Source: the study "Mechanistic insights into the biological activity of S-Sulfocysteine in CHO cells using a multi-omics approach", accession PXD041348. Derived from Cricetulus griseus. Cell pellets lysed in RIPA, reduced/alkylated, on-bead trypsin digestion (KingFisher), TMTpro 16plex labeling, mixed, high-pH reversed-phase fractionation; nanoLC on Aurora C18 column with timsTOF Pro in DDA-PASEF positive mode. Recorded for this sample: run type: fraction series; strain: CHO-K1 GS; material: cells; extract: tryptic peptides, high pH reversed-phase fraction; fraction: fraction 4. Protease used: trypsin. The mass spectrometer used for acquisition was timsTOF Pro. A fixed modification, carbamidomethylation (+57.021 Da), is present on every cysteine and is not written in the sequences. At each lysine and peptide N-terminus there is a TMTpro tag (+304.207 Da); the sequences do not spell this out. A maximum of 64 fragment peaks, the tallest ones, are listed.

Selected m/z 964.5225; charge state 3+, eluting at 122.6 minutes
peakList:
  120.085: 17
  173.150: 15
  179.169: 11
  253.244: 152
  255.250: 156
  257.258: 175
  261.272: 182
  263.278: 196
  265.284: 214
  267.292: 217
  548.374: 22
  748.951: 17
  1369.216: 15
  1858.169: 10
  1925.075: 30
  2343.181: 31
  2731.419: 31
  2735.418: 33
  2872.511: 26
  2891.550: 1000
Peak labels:
- 548.374: y2
- 748.951: y8++
- 2891.550: p
Leading candidate: CGPWTNLFDEQSATKPK
Posterior probability: 0.60